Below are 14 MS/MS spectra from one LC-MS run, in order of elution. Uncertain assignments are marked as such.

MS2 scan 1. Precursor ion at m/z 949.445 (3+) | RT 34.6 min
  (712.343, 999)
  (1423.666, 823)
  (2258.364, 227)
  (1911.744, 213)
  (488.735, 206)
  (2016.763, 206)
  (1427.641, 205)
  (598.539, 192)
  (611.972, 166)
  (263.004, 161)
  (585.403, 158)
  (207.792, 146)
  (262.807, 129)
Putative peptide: RAPLHQETMTEEERTDQQQFSER - 0.60 / something unlisted - 0.40
Neutral mass: 2845.313 Da
Interpreted peaks: {"1423.666": "b12", "712.343": "b12 2+"}

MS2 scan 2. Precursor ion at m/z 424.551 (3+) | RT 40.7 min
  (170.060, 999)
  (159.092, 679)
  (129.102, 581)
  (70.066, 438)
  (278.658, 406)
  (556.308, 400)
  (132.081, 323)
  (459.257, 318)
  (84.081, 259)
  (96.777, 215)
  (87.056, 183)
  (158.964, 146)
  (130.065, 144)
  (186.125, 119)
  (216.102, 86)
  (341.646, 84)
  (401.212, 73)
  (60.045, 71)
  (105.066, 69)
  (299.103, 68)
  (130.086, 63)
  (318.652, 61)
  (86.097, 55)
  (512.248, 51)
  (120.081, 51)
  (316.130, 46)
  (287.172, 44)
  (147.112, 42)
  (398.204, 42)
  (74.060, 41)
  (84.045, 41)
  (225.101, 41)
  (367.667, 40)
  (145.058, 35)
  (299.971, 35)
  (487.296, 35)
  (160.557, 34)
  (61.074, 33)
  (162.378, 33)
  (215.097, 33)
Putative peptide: WETGKNPPNTK - 0.90
Mods: none; Calculated monoisotopic mass: 1270.6306 Da; From protein: Protein TraU (traU, P18471); Neutral mass: 1270.631 Da
Interpreted peaks: {"147.112": "y1", "74.060": "y1 2+", "459.257": "y4", "556.308": "y5", "278.658": "y5 2+", "316.130": "b2", "129.102": "y1-H2O", "130.086": "y1-NH3", "287.172": "TGK internal", "401.212": "TGKN internal", "70.066": "imm P", "84.045": "imm E-H2O", "84.081": "imm K-NH3", "87.056": "imm N", "159.092": "imm W"}

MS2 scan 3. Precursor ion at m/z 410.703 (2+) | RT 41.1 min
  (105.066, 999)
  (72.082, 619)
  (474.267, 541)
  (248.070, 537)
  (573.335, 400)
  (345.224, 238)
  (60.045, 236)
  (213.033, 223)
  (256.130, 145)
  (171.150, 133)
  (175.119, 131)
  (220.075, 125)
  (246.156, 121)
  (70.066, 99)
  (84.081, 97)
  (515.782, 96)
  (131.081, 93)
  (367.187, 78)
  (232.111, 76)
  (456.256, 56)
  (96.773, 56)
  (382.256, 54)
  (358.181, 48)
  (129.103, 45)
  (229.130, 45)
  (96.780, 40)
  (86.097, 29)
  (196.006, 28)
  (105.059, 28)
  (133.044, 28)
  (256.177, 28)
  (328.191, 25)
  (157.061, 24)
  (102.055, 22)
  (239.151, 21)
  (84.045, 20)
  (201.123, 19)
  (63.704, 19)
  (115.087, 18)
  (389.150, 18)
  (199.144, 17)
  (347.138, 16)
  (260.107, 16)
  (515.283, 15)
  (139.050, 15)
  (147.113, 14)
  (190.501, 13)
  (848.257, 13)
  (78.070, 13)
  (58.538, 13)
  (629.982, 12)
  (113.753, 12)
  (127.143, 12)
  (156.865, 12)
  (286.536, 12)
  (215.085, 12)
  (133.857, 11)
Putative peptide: SC[+57.0215]VEVAR - 0.99
Mods: carbamidomethylation on C2; Calculated monoisotopic mass: 819.3909 Da; Neutral mass: 819.391 Da
Interpreted peaks: {"175.119": "y1", "246.156": "y2", "345.224": "y3", "474.267": "y4", "573.335": "y5", "367.187": "y6 2+", "248.070": "b2", "347.138": "b3", "229.130": "y2-NH3", "456.256": "y4-H2O", "358.181": "y6-H2O 2+", "60.045": "a1", "220.075": "a2", "232.111": "C[+57.0215]V-CO internal", "260.107": "C[+57.0215]V internal", "389.150": "C[+57.0215]VE internal", "72.082": "imm V", "84.045": "imm E-H2O", "102.055": "imm E", "133.044": "imm C(cam)"}

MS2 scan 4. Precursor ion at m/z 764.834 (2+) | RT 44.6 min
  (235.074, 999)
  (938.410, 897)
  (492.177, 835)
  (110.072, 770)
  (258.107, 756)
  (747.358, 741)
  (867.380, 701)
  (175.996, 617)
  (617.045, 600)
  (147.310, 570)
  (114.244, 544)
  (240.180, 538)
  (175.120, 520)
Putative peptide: SM[+15.9949]QEVAMSSQEASK - 0.90
Mods: oxidation on M2; Calculated monoisotopic mass: 1527.6545 Da; From protein: Biosynthetic arginine decarboxylase (speA, Q8XCX9); Neutral mass: 1527.653 Da
Interpreted peaks: {"867.380": "y8", "938.410": "y9", "235.074": "b2", "492.177": "b4"}

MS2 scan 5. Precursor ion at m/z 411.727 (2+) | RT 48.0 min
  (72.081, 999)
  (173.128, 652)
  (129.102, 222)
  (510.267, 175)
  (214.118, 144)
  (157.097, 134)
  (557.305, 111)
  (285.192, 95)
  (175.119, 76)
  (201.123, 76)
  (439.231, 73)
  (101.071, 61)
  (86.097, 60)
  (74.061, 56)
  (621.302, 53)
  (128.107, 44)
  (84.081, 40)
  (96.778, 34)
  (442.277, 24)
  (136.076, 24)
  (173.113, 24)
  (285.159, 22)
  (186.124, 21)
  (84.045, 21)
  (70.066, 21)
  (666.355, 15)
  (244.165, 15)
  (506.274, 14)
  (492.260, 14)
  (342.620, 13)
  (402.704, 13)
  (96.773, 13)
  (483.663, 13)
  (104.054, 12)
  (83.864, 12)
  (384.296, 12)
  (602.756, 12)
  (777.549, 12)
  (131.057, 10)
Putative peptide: VGGVATYR - 0.99
Mods: none; Calculated monoisotopic mass: 821.4396 Da; From protein: Outer membrane porin F (ompF, P02931); Neutral mass: 821.439 Da
Interpreted peaks: {"175.119": "y1", "439.231": "y3", "510.267": "y4", "666.355": "y6", "157.097": "b2", "214.118": "b3", "492.260": "y4-H2O", "129.102": "a2", "186.124": "a3", "72.081": "imm V", "74.061": "imm T", "136.076": "imm Y"}

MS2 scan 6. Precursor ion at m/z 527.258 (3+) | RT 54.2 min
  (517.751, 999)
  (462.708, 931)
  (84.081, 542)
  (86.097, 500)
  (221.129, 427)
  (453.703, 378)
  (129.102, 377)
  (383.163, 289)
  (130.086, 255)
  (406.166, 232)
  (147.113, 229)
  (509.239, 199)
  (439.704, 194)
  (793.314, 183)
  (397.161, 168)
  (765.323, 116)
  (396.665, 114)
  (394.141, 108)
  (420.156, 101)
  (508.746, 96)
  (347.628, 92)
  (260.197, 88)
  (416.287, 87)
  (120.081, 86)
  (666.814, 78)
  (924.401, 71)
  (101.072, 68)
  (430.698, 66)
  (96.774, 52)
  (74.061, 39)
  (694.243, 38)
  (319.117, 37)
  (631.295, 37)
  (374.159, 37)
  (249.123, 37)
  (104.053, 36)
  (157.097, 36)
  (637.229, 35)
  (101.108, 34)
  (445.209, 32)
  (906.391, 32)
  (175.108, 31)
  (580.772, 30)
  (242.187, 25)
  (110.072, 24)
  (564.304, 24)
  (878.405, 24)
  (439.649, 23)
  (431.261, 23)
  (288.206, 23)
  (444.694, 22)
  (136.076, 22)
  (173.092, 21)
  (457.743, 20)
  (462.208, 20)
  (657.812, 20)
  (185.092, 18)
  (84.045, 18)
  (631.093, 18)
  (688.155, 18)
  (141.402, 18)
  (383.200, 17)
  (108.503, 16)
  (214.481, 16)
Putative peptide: FTGGISQLDDAAEQK - 0.40 / something unlisted - 0.60
Neutral mass: 1578.752 Da
Interpreted peaks: {"147.113": "y1", "74.061": "y1 2+", "445.209": "y8 2+", "509.239": "y9 2+", "249.123": "b2", "129.102": "y1-H2O", "130.086": "y1-NH3", "657.812": "y13-NH3 2+", "221.129": "a2", "84.045": "imm E-H2O", "84.081": "imm K-NH3", "86.097": "imm L/I", "101.072": "imm Q", "101.108": "imm K", "120.081": "imm F"}

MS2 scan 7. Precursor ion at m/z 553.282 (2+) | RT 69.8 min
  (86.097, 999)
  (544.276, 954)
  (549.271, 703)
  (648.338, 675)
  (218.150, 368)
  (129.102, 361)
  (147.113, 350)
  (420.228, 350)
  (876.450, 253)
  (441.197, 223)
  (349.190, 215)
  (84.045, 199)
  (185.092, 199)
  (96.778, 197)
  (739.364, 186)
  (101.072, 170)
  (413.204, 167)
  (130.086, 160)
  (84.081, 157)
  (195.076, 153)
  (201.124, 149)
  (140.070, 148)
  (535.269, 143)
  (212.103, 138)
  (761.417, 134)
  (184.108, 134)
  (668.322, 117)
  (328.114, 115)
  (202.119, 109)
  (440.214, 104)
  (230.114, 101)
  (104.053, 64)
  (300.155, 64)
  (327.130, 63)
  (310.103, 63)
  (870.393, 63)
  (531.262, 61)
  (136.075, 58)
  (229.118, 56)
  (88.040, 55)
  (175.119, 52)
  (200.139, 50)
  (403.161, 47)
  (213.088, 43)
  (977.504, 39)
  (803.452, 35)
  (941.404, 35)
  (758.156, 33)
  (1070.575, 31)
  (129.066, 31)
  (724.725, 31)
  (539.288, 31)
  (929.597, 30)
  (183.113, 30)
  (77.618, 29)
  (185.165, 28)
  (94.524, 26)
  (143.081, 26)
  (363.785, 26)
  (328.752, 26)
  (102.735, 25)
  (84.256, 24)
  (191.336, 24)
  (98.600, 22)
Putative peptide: QTDLVEAMAK - 0.99
Mods: none; Calculated monoisotopic mass: 1104.5485 Da; From protein: 2-dehydro-3-deoxyphosphooctonate aldolase (kdsA, Q8XDE7); Neutral mass: 1104.549 Da
Interpreted peaks: {"147.113": "y1", "218.150": "y2", "349.190": "y3", "420.228": "y4", "549.271": "y5", "648.338": "y6", "761.417": "y7", "876.450": "y8", "977.504": "y9", "230.114": "b2", "129.102": "y1-H2O", "130.086": "y1-NH3", "200.139": "y2-H2O", "201.124": "y2-NH3", "531.262": "y5-H2O", "212.103": "b2-H2O", "213.088": "b2-NH3", "327.130": "b3-H2O", "328.114": "b3-NH3", "440.214": "b4-H2O", "441.197": "b4-NH3", "668.322": "b6-H2O", "739.364": "b7-H2O", "101.072": "a1", "202.119": "a2", "544.276": "precursor-H2O 2+", "229.118": "DL internal", "300.155": "VEA internal", "403.161": "EAMA internal", "84.045": "imm E-H2O", "84.081": "imm K-NH3", "86.097": "imm L/I", "88.040": "imm D", "104.053": "imm M"}

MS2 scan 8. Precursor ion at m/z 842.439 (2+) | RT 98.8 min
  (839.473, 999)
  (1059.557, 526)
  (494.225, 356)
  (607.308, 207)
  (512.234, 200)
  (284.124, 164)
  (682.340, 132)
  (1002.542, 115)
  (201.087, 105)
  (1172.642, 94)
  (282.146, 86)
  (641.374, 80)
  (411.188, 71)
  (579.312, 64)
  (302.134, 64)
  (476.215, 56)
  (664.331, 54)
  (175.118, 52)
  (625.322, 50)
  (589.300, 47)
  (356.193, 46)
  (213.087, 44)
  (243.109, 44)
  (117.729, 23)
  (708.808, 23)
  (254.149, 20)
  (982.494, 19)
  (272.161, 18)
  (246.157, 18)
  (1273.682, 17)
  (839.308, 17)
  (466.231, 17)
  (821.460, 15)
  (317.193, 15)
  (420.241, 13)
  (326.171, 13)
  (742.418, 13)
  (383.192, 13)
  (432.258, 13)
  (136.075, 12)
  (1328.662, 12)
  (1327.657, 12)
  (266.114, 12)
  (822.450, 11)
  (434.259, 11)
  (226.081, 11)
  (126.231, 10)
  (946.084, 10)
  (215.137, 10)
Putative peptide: [-17.0265]-QVAETIGYPTPNLAAR - 0.99
Mods: cyclisation to pyroglutamate on the N-terminus; Calculated monoisotopic mass: 1682.8628 Da; From protein: Spermidine/putrescine-binding periplasmic protein (potD, P0AFK9); Neutral mass: 1682.863 Da
Interpreted peaks: {"175.118": "y1", "246.157": "y2", "317.193": "y3", "641.374": "y6", "742.418": "y7", "839.473": "y8", "420.241": "y8 2+", "1002.542": "y9", "1059.557": "y10", "1172.642": "y11", "1273.682": "y12", "282.146": "b3", "411.188": "b4", "512.234": "b5", "625.322": "b6", "682.340": "b7", "821.460": "y8-H2O", "822.450": "y8-NH3", "494.225": "b5-H2O", "607.308": "b6-H2O", "664.331": "b7-H2O", "254.149": "a3", "383.192": "a4", "201.087": "AE internal", "215.137": "TI internal", "272.161": "TIG internal", "284.124": "AET-H2O internal", "302.134": "AET internal", "136.075": "imm Y"}

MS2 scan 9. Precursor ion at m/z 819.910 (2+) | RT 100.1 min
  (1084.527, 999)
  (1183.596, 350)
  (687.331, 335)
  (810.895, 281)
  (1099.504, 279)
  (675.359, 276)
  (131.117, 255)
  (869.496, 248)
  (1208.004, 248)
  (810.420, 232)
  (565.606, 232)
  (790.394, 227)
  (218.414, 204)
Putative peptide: GNANVVFFDGITAGEK - 0.90
Mods: none; Calculated monoisotopic mass: 1637.8049 Da; Neutral mass: 1637.805 Da
Interpreted peaks: {"675.359": "y7", "790.394": "y8", "1084.527": "y10", "1183.596": "y11", "810.895": "precursor-H2O 2+"}

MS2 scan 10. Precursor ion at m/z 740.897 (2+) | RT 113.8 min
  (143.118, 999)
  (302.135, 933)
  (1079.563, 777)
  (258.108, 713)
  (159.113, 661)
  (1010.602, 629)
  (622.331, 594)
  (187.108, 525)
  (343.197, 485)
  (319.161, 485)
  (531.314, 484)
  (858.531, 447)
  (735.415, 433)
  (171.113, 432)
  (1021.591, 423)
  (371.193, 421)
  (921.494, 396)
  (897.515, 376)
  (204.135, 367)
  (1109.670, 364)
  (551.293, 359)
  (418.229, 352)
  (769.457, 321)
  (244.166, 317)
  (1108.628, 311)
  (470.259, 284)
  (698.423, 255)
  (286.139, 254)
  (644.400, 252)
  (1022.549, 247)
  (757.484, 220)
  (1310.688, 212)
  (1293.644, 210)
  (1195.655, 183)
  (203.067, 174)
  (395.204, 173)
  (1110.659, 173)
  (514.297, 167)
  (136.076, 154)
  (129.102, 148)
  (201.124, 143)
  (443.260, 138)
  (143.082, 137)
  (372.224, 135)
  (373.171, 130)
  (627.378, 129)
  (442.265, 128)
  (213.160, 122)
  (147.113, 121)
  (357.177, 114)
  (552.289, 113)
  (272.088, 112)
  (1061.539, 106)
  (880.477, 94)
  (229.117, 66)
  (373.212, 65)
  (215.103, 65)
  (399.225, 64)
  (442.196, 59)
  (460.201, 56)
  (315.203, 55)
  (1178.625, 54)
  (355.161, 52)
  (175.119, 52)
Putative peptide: GLDSSYTLILVDGK - 0.99
Mods: none; Calculated monoisotopic mass: 1479.7821 Da; From protein: Colicin I receptor (cirA, P17315); Neutral mass: 1479.779 Da
Interpreted peaks: {"147.113": "y1", "204.135": "y2", "319.161": "y3", "418.229": "y4", "531.314": "y5", "644.400": "y6", "757.484": "y7", "858.531": "y8", "1021.591": "y9", "1108.628": "y10", "1195.655": "y11", "1310.688": "y12", "171.113": "b2", "286.139": "b3", "373.171": "b4", "460.201": "b5", "129.102": "y1-H2O", "187.108": "y2-NH3", "302.135": "y3-NH3", "627.378": "y6-NH3", "1178.625": "y11-NH3", "1293.644": "y12-NH3", "355.161": "b4-H2O", "442.196": "b5-H2O", "143.118": "a2", "201.124": "LD-CO internal", "203.067": "DS internal", "213.160": "LV internal", "215.103": "VD internal", "229.117": "LD internal", "136.076": "imm Y"}
Likely co-fragmented peptide: AADIVLQAAIAAGAPK (2+, m/z 740.43): b2 143.082, y2 244.166, b3 258.108, y3 315.203, b4 371.193, y4 372.224, y5 443.260, b5 470.259, y6 514.297, y8 698.423, y9 769.457, y10 897.515, y11 1010.602, y12 1109.670

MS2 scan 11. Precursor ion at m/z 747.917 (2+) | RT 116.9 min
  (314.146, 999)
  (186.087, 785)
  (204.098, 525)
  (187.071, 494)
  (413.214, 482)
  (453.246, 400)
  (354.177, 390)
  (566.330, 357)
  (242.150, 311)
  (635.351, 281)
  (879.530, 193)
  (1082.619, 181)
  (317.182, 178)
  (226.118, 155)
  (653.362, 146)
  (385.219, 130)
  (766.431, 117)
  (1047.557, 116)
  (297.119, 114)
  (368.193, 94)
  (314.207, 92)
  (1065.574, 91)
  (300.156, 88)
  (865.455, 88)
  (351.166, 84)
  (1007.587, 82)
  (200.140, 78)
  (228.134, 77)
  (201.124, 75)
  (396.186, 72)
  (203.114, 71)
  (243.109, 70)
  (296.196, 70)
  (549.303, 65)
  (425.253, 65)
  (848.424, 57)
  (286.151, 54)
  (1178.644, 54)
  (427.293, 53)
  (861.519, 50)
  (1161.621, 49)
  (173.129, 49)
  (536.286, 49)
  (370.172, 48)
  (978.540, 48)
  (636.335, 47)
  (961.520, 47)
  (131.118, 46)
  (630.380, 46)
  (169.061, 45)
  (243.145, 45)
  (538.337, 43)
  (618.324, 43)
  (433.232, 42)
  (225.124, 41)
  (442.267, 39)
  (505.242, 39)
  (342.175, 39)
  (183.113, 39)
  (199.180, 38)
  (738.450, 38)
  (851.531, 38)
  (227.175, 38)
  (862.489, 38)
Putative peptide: ANQVPQQVLSLLQG - 0.99
Mods: none; Calculated monoisotopic mass: 1493.8202 Da; From protein: Flagellin (fliC, P04949); Neutral mass: 1493.819 Da
Interpreted peaks: {"204.098": "y2", "317.182": "y3", "630.380": "y6", "1082.619": "y10", "186.087": "b2", "314.146": "b3", "413.214": "b4", "865.455": "b8", "978.540": "b9", "1065.574": "b10", "1178.644": "b11", "187.071": "y2-NH3", "300.156": "y3-NH3", "169.061": "b2-NH3", "297.119": "b3-NH3", "396.186": "b4-NH3", "848.424": "b8-NH3", "1047.557": "b10-H2O", "1161.621": "b11-NH3", "286.151": "a3", "385.219": "a4", "173.129": "LS-CO internal", "183.113": "LS-H2O internal", "199.180": "LL-CO internal", "200.140": "QV-CO internal", "201.124": "LS internal", "226.118": "PQ internal", "227.175": "LL internal", "228.134": "QV internal", "242.150": "LQ internal", "243.109": "NQ internal", "296.196": "LSL-H2O internal", "314.207": "LSL internal", "342.175": "NQV internal", "354.177": "PQQ internal", "427.293": "LSLL internal", "442.267": "SLLQ internal", "453.246": "QVPQ internal", "566.330": "PQQVL internal", "653.362": "PQQVLS internal"}

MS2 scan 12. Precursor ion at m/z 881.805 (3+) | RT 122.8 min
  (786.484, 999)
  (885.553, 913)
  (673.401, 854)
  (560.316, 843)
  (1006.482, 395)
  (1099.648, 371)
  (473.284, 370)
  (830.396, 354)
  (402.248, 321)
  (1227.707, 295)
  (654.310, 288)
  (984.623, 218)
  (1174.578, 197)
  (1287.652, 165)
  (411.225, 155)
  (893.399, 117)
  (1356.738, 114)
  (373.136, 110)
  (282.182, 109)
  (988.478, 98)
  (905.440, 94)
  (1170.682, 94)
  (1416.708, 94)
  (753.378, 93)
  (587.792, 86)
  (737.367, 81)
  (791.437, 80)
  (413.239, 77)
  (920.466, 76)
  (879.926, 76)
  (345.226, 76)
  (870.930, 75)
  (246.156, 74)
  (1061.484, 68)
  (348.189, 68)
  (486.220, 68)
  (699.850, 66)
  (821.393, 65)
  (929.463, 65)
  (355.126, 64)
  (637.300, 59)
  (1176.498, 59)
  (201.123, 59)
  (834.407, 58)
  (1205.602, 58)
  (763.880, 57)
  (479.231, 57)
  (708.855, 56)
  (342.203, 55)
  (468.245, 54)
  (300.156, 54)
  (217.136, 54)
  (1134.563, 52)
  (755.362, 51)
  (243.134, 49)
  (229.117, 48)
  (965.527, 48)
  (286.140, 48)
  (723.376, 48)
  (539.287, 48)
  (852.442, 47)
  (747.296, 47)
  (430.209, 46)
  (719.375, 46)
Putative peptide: IKGFSGEDATPALEGADVVLISAGVAR - 0.99
Mods: none; Calculated monoisotopic mass: 2642.3915 Da; From protein: Malate dehydrogenase (mdh, P61891); Neutral mass: 2642.393 Da
Interpreted peaks: {"246.156": "y2", "345.226": "y3", "402.248": "y4", "473.284": "y5", "560.316": "y6", "673.401": "y7", "786.484": "y8", "885.553": "y9", "984.623": "y10", "1099.648": "y11", "1170.682": "y12", "1227.707": "y13", "1356.738": "y14", "719.375": "b7", "834.407": "b8", "905.440": "b9", "1006.482": "b10", "1174.578": "b12", "587.792": "b12 2+", "1287.652": "b13", "1416.708": "b14", "708.855": "b14 2+", "737.367": "b15 2+", "830.396": "b17 2+", "879.926": "b18 2+", "929.463": "b19 2+", "282.182": "b3-NH3", "988.478": "b10-H2O", "699.850": "b14-H2O 2+", "763.880": "b16-H2O 2+", "821.393": "b17-H2O 2+", "870.930": "b18-H2O 2+", "920.466": "b19-H2O 2+", "201.123": "IS internal", "243.134": "LE internal", "286.140": "ADV internal", "300.156": "LEG internal", "373.136": "GEDA internal", "411.225": "PALE internal", "468.245": "PALEG internal", "539.287": "PALEGA internal"}

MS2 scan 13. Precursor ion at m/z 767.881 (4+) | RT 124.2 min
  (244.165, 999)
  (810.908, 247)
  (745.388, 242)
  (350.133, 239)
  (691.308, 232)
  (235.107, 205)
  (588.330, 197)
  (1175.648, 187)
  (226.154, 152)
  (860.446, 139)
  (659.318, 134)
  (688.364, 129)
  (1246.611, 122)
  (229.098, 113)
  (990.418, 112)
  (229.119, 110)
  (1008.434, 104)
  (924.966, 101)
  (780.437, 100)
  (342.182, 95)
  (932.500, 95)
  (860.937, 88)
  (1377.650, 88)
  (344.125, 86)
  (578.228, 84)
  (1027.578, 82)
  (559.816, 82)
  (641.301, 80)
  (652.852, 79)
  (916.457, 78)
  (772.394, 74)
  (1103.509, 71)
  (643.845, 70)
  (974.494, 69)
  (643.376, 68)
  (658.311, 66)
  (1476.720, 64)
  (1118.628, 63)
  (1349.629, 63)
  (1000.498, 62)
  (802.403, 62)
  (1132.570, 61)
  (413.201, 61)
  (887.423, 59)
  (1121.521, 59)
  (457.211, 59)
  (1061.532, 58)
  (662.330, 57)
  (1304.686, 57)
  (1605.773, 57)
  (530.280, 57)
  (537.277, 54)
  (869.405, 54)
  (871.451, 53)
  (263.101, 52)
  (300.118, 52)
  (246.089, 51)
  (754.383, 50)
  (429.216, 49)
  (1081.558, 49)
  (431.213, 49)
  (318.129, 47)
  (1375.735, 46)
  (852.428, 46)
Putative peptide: SFDPMISETLVEVMNAEGPQLHTNAIPK - 0.99
Mods: none; Calculated monoisotopic mass: 3067.4995 Da; From protein: Glutathione reductase (gor, P06715); Neutral mass: 3067.495 Da
Interpreted peaks: {"244.165": "y2", "643.376": "y6", "780.437": "y7", "1118.628": "y10", "559.816": "y10 2+", "1175.648": "y11", "588.330": "y11 2+", "1304.686": "y12", "652.852": "y12 2+", "1375.735": "y13", "688.364": "y13 2+", "745.388": "y14 2+", "810.908": "y15 2+", "860.446": "y16 2+", "924.966": "y17 2+", "974.494": "y18 2+", "1081.558": "y20 2+", "235.107": "b2", "350.133": "b3", "578.228": "b5", "691.308": "b6", "1008.434": "b9", "1121.521": "b10", "1349.629": "b12", "226.154": "y2-H2O", "643.845": "y12-H2O 2+", "802.403": "y15-NH3 2+", "916.457": "y17-NH3 2+", "990.418": "b9-H2O", "1103.509": "b10-H2O", "229.098": "PM internal", "229.119": "VE internal", "246.089": "MN internal", "263.101": "FD internal", "300.118": "SET-H2O internal", "318.129": "SET internal", "342.182": "PMI internal", "344.125": "DPM internal", "429.216": "PMIS internal", "431.213": "ISET internal", "457.211": "DPMI internal"}

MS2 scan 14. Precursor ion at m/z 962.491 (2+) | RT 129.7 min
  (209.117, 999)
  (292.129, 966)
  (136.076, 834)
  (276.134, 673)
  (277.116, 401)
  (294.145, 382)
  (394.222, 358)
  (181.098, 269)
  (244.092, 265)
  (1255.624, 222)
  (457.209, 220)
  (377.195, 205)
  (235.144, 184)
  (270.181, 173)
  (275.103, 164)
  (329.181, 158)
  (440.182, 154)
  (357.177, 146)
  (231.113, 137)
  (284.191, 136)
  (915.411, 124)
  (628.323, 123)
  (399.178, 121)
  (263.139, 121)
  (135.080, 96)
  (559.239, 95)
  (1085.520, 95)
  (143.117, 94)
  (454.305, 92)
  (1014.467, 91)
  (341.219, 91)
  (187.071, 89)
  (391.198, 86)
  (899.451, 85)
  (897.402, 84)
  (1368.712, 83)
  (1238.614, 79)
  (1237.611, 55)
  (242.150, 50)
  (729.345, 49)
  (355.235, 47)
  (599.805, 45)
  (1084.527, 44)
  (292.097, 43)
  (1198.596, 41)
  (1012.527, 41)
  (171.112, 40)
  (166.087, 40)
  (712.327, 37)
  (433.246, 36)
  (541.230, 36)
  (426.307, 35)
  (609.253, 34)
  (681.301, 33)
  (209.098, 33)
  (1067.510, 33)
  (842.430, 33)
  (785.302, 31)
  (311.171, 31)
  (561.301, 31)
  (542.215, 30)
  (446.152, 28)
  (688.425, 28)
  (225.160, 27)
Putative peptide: DAGINTDNIVALGLVYQF isolated at M+1 - 0.45 / ENGIATDDIVAVGLVYQF - 0.20 / ENGIATDDVIAVGLVYQF - 0.05 / something unlisted - 0.30
Neutral mass: 1922.967 Da (M+1 peak)
Interpreted peaks for the leading candidate: {"166.087": "y1", "294.145": "y2", "457.209": "y3", "187.071": "b2", "244.092": "b3", "357.177": "b4", "1084.527": "b11", "276.134": "y2-H2O", "277.116": "y2-NH3", "440.182": "y3-NH3", "897.402": "b9-NH3", "1067.510": "b11-NH3", "1237.611": "b13-NH3", "329.181": "a4", "242.150": "AGI internal", "270.181": "GLV internal", "341.219": "VALG internal", "355.235": "ALGL internal", "391.198": "VYQ internal", "433.246": "GLVY internal", "136.076": "imm Y", "1238.614": "b13-NH3 isotope"}

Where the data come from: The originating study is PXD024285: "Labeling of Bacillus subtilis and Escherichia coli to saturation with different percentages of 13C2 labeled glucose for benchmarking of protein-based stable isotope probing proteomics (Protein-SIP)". Species in the dataset: Escherichia coli and Bacillus subtilis subsp. subtilis 6051-HGW. Cell pellets lysed in SDS/DTT buffer at 95 °C, FASP tryptic digestion; 400-800 ng peptides on C18 precolumn and 50 cm PepMap C18 column, 140 min gradient, Q Exactive Plus, MS1 resolution 70,000, data-dependent MS/MS. The proteins had been digested by trypsin. Spectra were recorded on Q Exactive Plus using HCD fragmentation.